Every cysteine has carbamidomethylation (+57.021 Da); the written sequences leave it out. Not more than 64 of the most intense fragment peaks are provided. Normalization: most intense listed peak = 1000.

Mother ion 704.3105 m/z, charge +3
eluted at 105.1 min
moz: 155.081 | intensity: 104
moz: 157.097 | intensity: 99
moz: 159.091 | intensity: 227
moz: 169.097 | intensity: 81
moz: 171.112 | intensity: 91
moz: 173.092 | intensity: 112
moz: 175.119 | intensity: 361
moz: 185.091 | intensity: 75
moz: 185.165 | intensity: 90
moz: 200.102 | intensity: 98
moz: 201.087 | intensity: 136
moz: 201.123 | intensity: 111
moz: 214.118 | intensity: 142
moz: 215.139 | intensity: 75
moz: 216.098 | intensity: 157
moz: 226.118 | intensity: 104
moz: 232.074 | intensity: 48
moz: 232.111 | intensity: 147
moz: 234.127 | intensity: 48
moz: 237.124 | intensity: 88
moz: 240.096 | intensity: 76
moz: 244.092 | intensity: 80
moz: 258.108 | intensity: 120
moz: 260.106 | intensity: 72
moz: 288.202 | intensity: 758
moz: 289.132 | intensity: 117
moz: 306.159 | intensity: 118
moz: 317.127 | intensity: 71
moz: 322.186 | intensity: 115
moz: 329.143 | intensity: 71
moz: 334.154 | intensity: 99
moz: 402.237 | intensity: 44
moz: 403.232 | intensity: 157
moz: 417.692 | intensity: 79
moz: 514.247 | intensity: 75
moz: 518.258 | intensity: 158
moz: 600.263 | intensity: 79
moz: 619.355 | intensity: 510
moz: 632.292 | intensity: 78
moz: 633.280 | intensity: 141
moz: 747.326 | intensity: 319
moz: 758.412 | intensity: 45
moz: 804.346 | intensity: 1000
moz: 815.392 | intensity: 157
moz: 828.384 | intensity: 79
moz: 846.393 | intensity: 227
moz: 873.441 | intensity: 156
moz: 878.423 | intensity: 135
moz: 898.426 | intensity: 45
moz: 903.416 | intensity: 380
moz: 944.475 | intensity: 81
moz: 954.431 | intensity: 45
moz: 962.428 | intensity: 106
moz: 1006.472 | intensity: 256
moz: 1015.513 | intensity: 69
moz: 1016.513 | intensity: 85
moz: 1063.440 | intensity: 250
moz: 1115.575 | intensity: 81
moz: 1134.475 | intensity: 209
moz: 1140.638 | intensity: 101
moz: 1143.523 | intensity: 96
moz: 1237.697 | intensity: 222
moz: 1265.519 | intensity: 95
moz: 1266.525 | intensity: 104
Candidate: AAAEGAEFVMACVGNDDDLR
ID confidence: secure, 99%
Mods: only the fixed ones
Calculated mass: 2109.9096 Da
Mass error: +0.1 ppm
Backbone bonds with an ion: 13 of 19
Protein match: 6-phosphogluconate dehydrogenase domain protein (SPO0792, Q5LVB0)
Protein's organism: Ruegeria pomeroyi
Neutral mass: 2109.910 Da
Order not fixed by the main ion series: E4-E7, G14-N15
Labelled peaks:
m/z 157.10: internal VG
m/z 173.09: internal AE-CO
m/z 175.12: y1+
m/z 201.09: internal AE
m/z 214.12: b3+
m/z 232.07: internal AC
m/z 232.11: internal CV-CO
m/z 240.10: internal AEG-H2O
m/z 258.11: internal AEG
m/z 260.11: internal CV
m/z 288.20: y2+
m/z 317.13: internal CVG
m/z 329.14: internal AAEG
m/z 403.23: y3+
m/z 518.26: y4+
m/z 600.26: b7+
m/z 633.28: y5+
m/z 747.33: b8+
m/z 804.35: y7+
m/z 828.38: b9-H2O+
m/z 846.39: b9+
m/z 903.42: y8+
m/z 1063.44: y9+
m/z 1134.48: y10+
m/z 1265.52: y11+
m/z 1266.53: y11+ iso1
Probable co-eluting peptide: VSIREDDM(+15.99)VPSITDVHPSANWFER (4+), giving b7+ 815.39, b8+ 962.43, y8+ 1006.47, y9+ 1143.52

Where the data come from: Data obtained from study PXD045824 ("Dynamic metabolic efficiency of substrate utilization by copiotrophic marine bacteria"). The study covers Alteromonas macleodii and Ruegeria pomeroyi DSS-3. Sample details: strain: DSS-3; material: cells; medium: acetate. Protease used: trypsin. The experiment used Orbitrap Fusion as its mass spectrometer.